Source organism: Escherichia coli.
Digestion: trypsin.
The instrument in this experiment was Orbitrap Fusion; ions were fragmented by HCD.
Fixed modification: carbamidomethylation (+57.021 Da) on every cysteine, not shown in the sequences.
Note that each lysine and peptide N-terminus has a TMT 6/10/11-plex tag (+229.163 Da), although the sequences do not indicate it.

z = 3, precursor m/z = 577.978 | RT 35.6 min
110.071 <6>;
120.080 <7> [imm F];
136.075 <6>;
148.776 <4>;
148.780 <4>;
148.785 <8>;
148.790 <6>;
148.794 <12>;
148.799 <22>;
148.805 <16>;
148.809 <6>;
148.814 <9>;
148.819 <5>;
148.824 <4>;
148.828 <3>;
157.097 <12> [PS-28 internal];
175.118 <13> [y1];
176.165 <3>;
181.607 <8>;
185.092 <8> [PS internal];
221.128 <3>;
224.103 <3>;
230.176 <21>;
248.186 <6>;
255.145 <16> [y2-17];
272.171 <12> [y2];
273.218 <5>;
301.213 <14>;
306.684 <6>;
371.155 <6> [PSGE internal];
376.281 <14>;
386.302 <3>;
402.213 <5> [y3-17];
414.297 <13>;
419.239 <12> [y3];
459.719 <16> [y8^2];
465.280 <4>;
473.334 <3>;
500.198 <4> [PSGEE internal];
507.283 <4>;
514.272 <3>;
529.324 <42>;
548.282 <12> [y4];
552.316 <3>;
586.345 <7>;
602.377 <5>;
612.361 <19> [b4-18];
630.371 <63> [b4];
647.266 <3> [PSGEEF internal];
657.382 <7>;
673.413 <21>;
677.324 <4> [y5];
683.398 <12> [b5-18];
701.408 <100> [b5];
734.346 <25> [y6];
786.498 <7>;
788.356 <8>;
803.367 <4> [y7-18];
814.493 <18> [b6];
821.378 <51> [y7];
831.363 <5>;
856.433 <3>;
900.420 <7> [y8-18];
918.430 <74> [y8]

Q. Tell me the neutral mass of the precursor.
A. 1730.912 Da [(m/z − 1.00728) × 3].

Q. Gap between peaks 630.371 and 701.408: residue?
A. Peak-to-peak difference 71.037; matches alanine (A), residue mass 71.037.

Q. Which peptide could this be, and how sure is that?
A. AIDTALPSGEEFPR (near certain)